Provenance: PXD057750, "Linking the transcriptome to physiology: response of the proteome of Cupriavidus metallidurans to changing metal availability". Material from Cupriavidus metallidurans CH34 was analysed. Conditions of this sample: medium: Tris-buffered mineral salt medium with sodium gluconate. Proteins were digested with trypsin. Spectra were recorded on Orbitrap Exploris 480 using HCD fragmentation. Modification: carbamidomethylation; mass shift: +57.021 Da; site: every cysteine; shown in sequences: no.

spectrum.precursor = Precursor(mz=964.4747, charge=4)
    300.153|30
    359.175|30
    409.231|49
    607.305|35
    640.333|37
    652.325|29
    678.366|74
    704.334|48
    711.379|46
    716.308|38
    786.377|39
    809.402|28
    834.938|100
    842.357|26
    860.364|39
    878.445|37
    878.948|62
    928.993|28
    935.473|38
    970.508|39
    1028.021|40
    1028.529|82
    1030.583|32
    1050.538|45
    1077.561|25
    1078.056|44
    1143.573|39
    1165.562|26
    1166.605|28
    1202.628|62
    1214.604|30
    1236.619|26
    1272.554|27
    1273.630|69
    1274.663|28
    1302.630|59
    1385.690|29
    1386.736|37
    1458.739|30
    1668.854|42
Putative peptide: GCGEAGAIGSPPAFINAMVDALSPLGVHDLQMPATPHR (90%)
Theoretical neutral mass: 3853.8702 Da; Precursor mass error: -0.1 ppm; Share of listed intensity explained: 57%; Species: Cupriavidus metallidurans
Fragment matches: 300.153 = internal DAL | 409.231 = y3 | 678.366 = y6 | 716.308 = b8 | 809.402 = y7 | 834.938 = y15++ | 842.357 = b10-H2O | 860.364 = b10 | 878.445 = y16++ | 878.948 = y16++ 13C | 970.508 = y18++ | 1028.021 = y19++ | 1028.529 = y19++ 13C | 1050.538 = y9 | 1077.561 = y20++ | 1078.056 = y20++ 13C | 1165.562 = y10 | 1272.554 = b14 | 1302.630 = y11 | 1458.739 = y13 | 1668.854 = y15